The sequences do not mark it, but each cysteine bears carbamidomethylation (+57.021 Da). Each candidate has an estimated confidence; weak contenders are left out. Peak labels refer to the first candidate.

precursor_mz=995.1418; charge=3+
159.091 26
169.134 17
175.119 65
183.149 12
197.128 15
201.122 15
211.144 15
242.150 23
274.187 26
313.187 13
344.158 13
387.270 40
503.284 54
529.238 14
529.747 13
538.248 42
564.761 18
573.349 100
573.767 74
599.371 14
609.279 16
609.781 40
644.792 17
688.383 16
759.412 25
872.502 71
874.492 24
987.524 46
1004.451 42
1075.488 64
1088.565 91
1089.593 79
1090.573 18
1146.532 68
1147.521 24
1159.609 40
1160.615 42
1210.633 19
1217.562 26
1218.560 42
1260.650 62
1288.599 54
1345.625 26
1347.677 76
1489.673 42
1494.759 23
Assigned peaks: 175.12: y1 +R, 274.19: y2 +V, 387.27: y3 +L, 573.35: y4 +W, 688.38: y5 +D, 759.41: y6 +A, 872.50: y7 +L, 987.52: y8 +D, 1088.57: y9 +T, 1159.61: y10 +A, 1260.65: y11 +T, 1347.68: y12 +S, 1494.76: y13 +F, 1090.57: y22^2, 1004.45: b9, 1075.49: b10 +A, 538.25: b10^2, 1146.53: b11 +A, 573.77: b11^2, 1217.56: b12 +A, 609.28: b12^2, 1288.60: b13 +A, 644.79: b13^2, 1345.63: b14 +G, 1489.67: b16 +SG, 529.24: b10-H2O^2, 564.76: b11-H2O^2, 201.12: internal-SL, 159.09: imm W, 1160.62: y10+i
Possible identities:
  DMTANRDSLAAAAGSGFSTATDLADWLVR - 99%
Chemical formula: C126H199N37O45S; Matched intensity: 75%; Protein's organism: Ruegeria pomeroyi; Precursor neutral mass: 2982.404 Da; Stretches of unproven order: D1-D7, S8-L9, S15-G16

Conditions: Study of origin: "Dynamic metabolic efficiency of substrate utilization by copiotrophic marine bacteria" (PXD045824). Species listed for the study: Alteromonas macleodii and Ruegeria pomeroyi DSS-3. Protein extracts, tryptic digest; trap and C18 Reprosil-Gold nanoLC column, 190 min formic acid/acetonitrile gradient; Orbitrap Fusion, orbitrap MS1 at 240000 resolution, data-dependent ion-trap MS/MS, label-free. The protein sample was treated with trypsin for digestion. The instrument was Orbitrap Fusion.